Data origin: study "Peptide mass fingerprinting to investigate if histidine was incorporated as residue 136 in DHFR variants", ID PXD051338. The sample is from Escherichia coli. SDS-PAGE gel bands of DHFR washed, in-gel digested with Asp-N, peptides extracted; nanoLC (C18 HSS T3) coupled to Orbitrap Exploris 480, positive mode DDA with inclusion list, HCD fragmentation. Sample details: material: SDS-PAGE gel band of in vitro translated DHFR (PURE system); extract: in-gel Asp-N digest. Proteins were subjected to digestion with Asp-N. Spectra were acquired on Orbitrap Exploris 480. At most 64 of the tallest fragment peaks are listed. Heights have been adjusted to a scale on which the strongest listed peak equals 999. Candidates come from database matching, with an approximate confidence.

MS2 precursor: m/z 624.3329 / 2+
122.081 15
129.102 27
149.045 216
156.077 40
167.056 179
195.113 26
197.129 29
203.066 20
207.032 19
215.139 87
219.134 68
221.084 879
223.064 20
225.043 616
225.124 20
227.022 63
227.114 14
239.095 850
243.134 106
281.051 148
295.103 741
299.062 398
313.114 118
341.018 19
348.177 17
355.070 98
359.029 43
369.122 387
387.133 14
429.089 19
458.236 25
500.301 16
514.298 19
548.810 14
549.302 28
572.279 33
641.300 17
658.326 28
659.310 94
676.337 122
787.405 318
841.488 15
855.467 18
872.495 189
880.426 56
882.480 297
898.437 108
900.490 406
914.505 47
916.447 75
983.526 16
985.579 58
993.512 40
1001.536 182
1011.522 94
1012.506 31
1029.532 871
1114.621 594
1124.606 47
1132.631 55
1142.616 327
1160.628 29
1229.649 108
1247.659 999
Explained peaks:
b2: 203.066
y2: 219.134
y3: 348.177
b4: 458.236
y9-H2O++: 514.298
b5: 572.279
b6-H2O: 641.300
b6: 659.310
b7: 787.405
a8: 872.495
b8-H2O: 882.480
b8: 900.490
a9: 1001.536
b9-H2O: 1011.522
b9-NH3: 1012.506
b9: 1029.532
y10-H2O: 1114.621
b10-H2O: 1124.606
y10: 1132.631
b10: 1142.616
precursor: 1247.659
Peptide call: DSVRNSKIEIS
Conf.: confident
Modifications: none
Mass error: -0.4 ppm
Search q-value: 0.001
Taxon: Homo sapiens
Residues whose order the peaks leave open: V3-R4